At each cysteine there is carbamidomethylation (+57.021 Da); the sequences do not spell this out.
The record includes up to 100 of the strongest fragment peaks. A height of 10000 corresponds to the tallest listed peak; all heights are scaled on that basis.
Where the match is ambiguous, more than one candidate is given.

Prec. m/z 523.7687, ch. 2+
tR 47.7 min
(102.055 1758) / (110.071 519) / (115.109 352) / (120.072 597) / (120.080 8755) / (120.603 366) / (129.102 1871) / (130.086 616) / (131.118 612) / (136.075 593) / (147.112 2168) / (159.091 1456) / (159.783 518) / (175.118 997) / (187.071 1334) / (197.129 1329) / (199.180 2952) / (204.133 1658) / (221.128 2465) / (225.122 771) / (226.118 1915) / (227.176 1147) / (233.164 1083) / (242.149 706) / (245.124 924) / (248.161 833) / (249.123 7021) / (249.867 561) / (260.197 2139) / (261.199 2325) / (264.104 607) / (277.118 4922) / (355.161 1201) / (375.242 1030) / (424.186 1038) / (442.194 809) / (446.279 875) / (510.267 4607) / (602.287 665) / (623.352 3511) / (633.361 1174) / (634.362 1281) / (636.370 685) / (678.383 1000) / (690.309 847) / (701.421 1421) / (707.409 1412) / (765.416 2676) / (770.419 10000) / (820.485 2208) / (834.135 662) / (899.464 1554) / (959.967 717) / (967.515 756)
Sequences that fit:
1. FEFLTFSR [almost certain, 99%]
Formula: C51H71N11O13
Calculated monoisotopic mass: 1045.5233 Da
Matched intensity: 47%
Cleavages seen: 5 of 7
Source protein: E3 ubiquitin-protein ligase TOM1 (TOM1, Q03280)
Position in protein: 1676-1683
Taxon: Saccharomyces cerevisiae
Assignments: 102.055 is immonium E, 120.080 is immonium F, 175.118 is y1, 245.124 is y2-NH3, 249.123 is a2, 277.118 is b2, 424.186 is b3, 510.267 is y4, 623.352 is y5, 770.419 is y6, 899.464 is y7

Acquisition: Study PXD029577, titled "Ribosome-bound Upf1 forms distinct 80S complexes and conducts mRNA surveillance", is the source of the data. Organism of origin: Saccharomyces cerevisiae. The sample: method: Orbitrap Fusion Lumos, C-terminal FLAG tag dataset. Proteolysis: trypsin.